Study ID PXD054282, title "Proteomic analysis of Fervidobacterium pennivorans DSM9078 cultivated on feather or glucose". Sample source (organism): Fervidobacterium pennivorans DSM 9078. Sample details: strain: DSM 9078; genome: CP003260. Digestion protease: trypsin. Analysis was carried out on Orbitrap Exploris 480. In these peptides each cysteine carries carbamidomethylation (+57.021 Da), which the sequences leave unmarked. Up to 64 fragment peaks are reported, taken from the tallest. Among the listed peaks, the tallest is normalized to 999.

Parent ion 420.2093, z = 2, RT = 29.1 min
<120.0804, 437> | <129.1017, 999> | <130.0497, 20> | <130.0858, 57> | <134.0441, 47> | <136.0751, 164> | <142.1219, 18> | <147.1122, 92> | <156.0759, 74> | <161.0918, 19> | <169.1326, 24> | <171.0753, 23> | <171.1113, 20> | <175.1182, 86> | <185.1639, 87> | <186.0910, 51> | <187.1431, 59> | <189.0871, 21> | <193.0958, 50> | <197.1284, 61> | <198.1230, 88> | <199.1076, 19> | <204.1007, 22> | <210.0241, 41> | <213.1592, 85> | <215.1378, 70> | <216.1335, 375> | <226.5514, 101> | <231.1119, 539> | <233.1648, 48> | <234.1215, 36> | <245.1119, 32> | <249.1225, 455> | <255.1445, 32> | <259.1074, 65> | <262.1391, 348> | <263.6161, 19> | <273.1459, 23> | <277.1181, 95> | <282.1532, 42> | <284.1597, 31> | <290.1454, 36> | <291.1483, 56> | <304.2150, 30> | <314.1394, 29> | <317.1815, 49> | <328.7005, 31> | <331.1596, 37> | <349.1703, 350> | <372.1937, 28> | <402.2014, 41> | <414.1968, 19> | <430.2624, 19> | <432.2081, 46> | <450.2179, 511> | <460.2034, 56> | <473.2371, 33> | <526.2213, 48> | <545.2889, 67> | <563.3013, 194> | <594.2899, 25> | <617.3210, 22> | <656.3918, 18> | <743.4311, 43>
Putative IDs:
  EFLTSKD, almost certain
Mods: none | Elemental formula: C37H58N8O14 | Calculated monoisotopic mass: 838.4072 Da | Precursor error: -3.8 ppm | Bond coverage: 5 of 6 | From protein: Aspartate--tRNA ligase (aspS, H9UEJ4) | Taxon: Fervidobacterium pennivorans | Precursor neutral mass: 838.404 Da | Peptide ends: one end was not made by the enzyme | Stretches of unproven order: E1-F2
Fragment assignments: immonium F at 120.0804, y1 at 134.0441, TS-CO internal at 161.0918, TS-H2O internal at 171.0753, LT-CO internal at 187.1431, TS internal at 189.0871, LT-H2O internal at 197.1284, SK-H2O internal at 198.1230, LT internal at 215.1378, SK internal at 216.1335, y2-NH3 at 245.1119, a2 at 249.1225, b2-H2O at 259.1074, y2 at 262.1391, y5-H2O^2+ at 273.1459, b2 at 277.1181, y5^2+ at 282.1532, TSK internal at 317.1815, y3-H2O at 331.1596, y3 at 349.1703, b3-H2O at 372.1937, LTSK internal at 430.2624, y4-H2O at 432.2081, y4 at 450.2179, b4-H2O at 473.2371, y5-H2O at 545.2889, y5 at 563.3013